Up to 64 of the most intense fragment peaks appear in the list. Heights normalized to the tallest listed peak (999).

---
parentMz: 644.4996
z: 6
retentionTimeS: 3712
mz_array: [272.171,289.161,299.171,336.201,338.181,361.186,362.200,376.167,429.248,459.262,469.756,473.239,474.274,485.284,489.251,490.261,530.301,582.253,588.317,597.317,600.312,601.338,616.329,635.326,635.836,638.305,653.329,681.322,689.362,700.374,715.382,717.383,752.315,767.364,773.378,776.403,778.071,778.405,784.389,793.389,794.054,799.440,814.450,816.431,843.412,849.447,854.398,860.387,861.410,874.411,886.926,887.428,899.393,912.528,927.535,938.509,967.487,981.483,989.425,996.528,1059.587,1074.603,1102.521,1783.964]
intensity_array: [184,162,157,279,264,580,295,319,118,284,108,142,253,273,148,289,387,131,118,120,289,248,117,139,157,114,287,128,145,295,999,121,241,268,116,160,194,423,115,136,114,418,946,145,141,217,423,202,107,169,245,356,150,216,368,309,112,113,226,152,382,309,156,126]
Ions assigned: 362.200 = y3; 490.261 = y4; 653.329 = y5; 767.364 = y6; 854.398 = y7; 967.487 = y8; 336.201 = b3; 752.315 = b7; 899.393 = b8; 473.239 = y4-NH3; 635.326 = y5-H2O; 816.431 = y14-H2O^2+; 981.483 = b17-NH3^2+
Possible identities:
1. VHVGDEDFVHLRVFQSLPHENKPLTLSNYQTNK (fairly high, 90%)
Monoisotopic mass: 3860.9598 Da
Mass error: -1.5 ppm
Share of listed intensity explained: 19%
Bonds covered: 9 of 32
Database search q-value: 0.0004
Taxon: Homo sapiens
Precursor neutral mass: 3860.954 Da
Order taken from the database: V1-V3, G4-D7, V9-T25, T31-K33
Likely interfering peptide: PMFIVNTNVPR, charge 2, m/z 644.35; its peaks: 272.171 = y2; 376.167 = b3; 485.284 = y4; 489.251 = b4; 588.317 = b5; 700.374 = y6; 799.440 = y7; 912.528 = y8; 1059.587 = y9

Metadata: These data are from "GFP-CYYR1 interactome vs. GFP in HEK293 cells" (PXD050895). Organism: Homo sapiens. The sample: strain: HEK293; material: cell lysate; extract: GFP-Trap affinity pull-down. The peptides come from proteins digested with trypsin. Tandem mass spectra were obtained on Q Exactive HF-X by means of HCD fragmentation.